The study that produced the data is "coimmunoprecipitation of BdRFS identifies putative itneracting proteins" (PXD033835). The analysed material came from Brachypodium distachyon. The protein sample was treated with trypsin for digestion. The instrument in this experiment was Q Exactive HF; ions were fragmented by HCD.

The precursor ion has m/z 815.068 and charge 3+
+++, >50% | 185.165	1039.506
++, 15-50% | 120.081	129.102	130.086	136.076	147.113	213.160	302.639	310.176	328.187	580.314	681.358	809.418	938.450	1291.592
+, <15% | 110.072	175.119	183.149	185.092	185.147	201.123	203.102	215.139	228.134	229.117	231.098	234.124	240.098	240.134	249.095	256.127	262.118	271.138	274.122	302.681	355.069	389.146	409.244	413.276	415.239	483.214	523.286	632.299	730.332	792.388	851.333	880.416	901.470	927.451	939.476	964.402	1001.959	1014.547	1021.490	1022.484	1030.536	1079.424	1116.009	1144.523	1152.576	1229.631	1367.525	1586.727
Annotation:
m/z 147.11: y1 +K
m/z 310.18: y2 +Y
m/z 409.24: y3 +V
m/z 523.29: y4 +N
m/z 580.31: y5 +G
m/z 681.36: y6 +T
m/z 809.42: y7 +Q
m/z 938.45: y8 +E
m/z 1039.51: y9 +T
m/z 1152.58: y10 +I
m/z 1001.96: y17 2+
m/z 1116.01: y19 2+ +DI
m/z 213.16: b2 +IV
m/z 328.19: b3 +D
m/z 730.33: b6 +IC[Carbamidomethyl]E
m/z 1144.52: b10
m/z 1291.59: b11 +F
m/z 129.10: y1-H2O
m/z 130.09: y1-NH3
m/z 792.39: y7-NH3
m/z 1021.49: y9-H2O
m/z 1022.48: y9-NH3
m/z 185.17: a2
m/z 201.12: internal DI-CO
m/z 203.10: internal TE-CO
m/z 215.14: internal IT
m/z 229.12: internal DI
m/z 231.10: internal TE
m/z 234.12: internal NF-CO
m/z 262.12: internal NF
m/z 271.14: internal GNV
m/z 274.12: internal IC[Carbamidomethyl]
m/z 389.15: internal DIC[Carbamidomethyl]
m/z 120.08: immonium F
m/z 136.08: immonium Y
Rank 1: IVDIC[Carbamidomethyl]EKGDNFITEQTGNVYK, high, 99%
Molecular formula: C106H167N27O37S; Explained intensity: 75%; From protein: ERBB-3 BINDING PROTEIN 1 (LOC100841634, I1HKE1); Protein positions: 48-68